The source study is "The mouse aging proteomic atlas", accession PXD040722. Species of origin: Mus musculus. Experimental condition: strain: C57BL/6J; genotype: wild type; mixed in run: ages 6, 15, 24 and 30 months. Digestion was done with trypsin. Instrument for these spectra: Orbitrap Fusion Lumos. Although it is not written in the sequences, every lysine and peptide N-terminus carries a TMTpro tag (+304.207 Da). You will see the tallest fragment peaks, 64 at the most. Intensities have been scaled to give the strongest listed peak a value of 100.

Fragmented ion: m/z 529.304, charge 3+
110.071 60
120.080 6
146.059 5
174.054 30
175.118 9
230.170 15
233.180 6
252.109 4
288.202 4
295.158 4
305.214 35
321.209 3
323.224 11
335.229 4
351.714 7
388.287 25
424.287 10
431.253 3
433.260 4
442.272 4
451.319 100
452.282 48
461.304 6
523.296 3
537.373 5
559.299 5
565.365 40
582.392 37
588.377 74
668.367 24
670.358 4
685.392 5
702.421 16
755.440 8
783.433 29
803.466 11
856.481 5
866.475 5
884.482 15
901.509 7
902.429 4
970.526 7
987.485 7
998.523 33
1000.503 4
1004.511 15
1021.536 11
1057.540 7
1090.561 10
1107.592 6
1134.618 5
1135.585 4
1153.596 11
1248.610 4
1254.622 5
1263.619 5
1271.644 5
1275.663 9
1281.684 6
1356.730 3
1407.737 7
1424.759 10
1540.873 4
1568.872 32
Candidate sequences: {"FIW(diox)TNHK": "90%"}
Share of listed intensity explained: 62%; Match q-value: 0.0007; Source protein: NADH dehydrogenase [ubiquinone] 1 alpha subcomplex subunit 12 (Ndufa12, Q7TMF3); Observed mass: 1584.890 Da; Order taken from the database: none
Labelled peaks: 110.07 -> H immonium, 120.08 -> F immonium, 252.11 -> int(NH), 305.21 -> whole tag, 351.71 -> y3^2, 424.29 -> a1, 451.32 -> y1, 452.28 -> b1, 523.30 -> parent-18^3, 537.37 -> a2, 565.37 -> b2, 588.38 -> y2, 685.39 -> y3-17, 702.42 -> y3, 755.44 -> a3, 783.43 -> b3, 803.47 -> y4, 856.48 -> a4, 866.48 -> b4-18, 884.48 -> b4, 970.53 -> a5, 998.52 -> b5, 1004.51 -> y5-17, 1021.54 -> y5, 1107.59 -> a6, 1134.62 -> y6, 1135.59 -> b6